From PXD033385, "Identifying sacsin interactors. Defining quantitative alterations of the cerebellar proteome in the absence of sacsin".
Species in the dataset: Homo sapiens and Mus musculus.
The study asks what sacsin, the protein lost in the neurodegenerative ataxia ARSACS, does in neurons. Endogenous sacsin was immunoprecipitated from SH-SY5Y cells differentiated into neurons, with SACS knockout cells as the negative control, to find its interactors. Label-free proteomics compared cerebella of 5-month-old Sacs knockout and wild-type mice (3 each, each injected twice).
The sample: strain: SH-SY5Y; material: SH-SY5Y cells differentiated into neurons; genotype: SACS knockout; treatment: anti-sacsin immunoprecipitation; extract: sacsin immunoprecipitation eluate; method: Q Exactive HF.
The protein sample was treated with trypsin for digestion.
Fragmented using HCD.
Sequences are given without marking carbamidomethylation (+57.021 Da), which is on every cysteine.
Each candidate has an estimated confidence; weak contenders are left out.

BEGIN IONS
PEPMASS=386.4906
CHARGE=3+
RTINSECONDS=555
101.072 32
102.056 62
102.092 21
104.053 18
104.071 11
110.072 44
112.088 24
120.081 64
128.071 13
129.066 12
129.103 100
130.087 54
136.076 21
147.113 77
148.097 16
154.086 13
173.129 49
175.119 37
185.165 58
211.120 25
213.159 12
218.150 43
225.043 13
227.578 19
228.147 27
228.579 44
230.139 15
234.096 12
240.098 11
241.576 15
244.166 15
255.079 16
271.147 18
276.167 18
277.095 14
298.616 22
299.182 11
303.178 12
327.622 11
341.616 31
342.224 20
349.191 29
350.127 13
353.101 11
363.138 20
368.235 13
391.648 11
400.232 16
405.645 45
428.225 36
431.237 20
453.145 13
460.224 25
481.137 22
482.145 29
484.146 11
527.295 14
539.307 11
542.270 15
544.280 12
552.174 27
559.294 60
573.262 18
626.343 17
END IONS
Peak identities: 147.113 y_1, 218.150 y_2, 349.191 y_3, 228.147 b_2, 299.182 b_3, 481.137 b_4, 552.174 b_5, 129.103 y_1-H2O, 130.087 y_1-NH3, 460.224 y_4-NH3, 211.120 b_2-NH3, 453.145 a_4, 101.072 imm. Q, 102.056 imm. E, 104.053 imm. M, 112.088 imm. R-NH3
Candidates: {"ARAEAEQMAK, carrying an iron(III) ion in place of three protons (+52.911 Da) at an undetermined site": "very likely, 90%"}
Neutral mass: 1156.450 Da